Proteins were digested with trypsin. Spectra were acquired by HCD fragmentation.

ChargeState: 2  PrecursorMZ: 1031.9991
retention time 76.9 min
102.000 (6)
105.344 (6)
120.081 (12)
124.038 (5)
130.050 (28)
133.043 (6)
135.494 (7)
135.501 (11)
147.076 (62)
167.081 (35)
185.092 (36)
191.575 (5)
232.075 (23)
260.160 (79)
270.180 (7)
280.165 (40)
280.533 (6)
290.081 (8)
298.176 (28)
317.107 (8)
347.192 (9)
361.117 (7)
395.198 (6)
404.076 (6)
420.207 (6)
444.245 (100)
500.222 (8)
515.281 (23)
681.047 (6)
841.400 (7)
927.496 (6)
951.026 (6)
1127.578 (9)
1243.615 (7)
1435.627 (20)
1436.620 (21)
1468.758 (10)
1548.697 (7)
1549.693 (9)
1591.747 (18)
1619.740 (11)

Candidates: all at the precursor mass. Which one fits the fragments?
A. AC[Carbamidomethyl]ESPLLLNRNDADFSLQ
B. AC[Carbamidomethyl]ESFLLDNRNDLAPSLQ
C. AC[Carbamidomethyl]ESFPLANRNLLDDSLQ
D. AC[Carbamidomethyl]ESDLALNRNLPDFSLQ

B, namely AC[Carbamidomethyl]ESFLLDNRNDLAPSLQ. Counting the matched b and y ions gives 5 for A, 11 for B, 6 for C and 5 for D.

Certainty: 99%
Explained peaks: 147.076 y1, 260.160 y2, 347.192 y3, 444.245 y4, 515.281 y5, 1127.578 y10, 232.075 b2, 361.117 b3, 1435.627 b12, 1548.697 b13, 1619.740 b14, 130.050 y1-NH3, 1591.747 a14, 167.081 internal PS-H2O, 185.092 internal PS, 280.165 internal PSL-H2O, 290.081 internal C[Carbamidomethyl]E, 298.176 internal PSL, 500.222 internal DNRN, 120.081 imm F, 133.043 imm C(cam), 1436.620 b12 M+1, 1549.693 b13 M+1